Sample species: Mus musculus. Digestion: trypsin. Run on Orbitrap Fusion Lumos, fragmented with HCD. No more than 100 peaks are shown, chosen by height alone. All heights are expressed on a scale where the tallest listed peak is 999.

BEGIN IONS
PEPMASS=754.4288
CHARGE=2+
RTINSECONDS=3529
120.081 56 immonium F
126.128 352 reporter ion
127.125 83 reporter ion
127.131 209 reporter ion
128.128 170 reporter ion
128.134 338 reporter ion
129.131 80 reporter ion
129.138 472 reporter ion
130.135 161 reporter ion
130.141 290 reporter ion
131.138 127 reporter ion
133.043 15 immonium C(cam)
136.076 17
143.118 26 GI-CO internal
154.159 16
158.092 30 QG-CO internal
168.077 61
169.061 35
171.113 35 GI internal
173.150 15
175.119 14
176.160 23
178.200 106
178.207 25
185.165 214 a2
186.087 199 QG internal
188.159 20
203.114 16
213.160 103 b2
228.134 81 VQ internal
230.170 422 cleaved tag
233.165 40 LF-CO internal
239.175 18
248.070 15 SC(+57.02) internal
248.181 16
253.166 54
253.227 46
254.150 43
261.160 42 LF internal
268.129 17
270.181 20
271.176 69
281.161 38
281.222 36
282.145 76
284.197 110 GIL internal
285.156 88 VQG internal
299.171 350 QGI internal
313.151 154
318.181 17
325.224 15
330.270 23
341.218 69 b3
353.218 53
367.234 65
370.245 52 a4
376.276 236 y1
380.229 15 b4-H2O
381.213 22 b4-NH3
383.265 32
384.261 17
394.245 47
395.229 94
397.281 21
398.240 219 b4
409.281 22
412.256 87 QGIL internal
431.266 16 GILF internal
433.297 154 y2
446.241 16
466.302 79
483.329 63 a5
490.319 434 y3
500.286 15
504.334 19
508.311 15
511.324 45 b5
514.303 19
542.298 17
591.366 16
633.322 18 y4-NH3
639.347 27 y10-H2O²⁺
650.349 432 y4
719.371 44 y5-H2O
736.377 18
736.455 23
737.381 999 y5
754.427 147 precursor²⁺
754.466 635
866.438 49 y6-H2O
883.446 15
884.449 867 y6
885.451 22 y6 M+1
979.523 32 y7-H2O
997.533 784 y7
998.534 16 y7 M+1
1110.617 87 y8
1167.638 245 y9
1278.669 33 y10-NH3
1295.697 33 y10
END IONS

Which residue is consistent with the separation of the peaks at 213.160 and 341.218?
The difference is 128.058, which corresponds to glutamine (Q), residue mass 128.059.

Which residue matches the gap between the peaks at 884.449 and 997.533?
Gap 113.084: leucine or isoleucine (L/I), residue mass 113.084.

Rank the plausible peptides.
1. LVQGILFSC(+57.02)GGK(+229.16) | 0.99

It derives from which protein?
Long-chain-fatty-acid--CoA ligase 5 (Acsl5, Q8JZR0), residues 314 to 325.

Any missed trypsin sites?
Zero missed sites.

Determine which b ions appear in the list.
b2, b3, b4 and b5.